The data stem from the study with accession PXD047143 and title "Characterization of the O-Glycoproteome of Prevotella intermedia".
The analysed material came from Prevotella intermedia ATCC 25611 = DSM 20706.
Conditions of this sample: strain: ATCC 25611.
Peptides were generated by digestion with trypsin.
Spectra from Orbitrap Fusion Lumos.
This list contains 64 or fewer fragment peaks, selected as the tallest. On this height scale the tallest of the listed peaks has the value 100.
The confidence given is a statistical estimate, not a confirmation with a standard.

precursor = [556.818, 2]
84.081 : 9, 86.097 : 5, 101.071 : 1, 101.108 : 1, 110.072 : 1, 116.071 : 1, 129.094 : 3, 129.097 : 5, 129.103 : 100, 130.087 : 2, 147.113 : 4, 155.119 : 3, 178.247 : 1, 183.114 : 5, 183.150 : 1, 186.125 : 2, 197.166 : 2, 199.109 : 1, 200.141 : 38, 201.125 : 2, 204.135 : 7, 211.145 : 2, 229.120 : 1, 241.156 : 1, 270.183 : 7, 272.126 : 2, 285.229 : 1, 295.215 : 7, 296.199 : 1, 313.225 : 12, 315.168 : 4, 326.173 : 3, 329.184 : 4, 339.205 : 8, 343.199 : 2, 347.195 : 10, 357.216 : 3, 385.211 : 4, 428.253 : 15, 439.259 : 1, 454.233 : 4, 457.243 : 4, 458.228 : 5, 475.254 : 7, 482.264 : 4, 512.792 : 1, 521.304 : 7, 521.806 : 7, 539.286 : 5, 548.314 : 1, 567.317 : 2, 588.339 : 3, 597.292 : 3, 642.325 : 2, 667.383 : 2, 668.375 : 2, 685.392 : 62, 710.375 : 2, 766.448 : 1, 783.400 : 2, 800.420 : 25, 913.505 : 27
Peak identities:
147.113,y1 +K
204.135,y2 +G
347.195,y3 +E[Methyl]
475.254,y4 +Q
588.339,y5 +L
685.392,y6 +P
343.199,y6^2
800.420,y7 +D
913.505,y8 +I
521.304,y9^2 +K
200.141,b2 +AK
313.225,b3 +I
428.253,b4 +D
766.448,b7 +PLQ
129.103,y1-H2O
130.087,y1-NH3
186.125,y2-H2O
329.184,y3-H2O
457.243,y4-H2O
458.228,y4-NH3
667.383,y6-H2O
783.400,y7-NH3
512.792,y9-NH3^2
183.114,b2-NH3
295.215,b3-H2O
296.199,b3-NH3
285.229,a3
548.314,parent-NH3^2
183.150,internal PL-CO
201.125,internal ID-CO
211.145,internal PL
229.120,internal ID
272.126,internal QE[Methyl]
326.173,internal IDP
339.205,internal PLQ
357.216,internal KID
385.211,internal LQE[Methyl]
439.259,internal IDPL
454.233,internal DPLQ
482.264,internal PLQE[Methyl]
539.286,internal PLQE[Methyl]G
84.081,imm K-NH3
86.097,imm L/I
101.071,imm Q
101.108,imm K
521.806,y9^2 13C
Candidates, best first:
1. AKIDPLQE[Methyl]GK (confidence 90%)
Intensity explained: 91%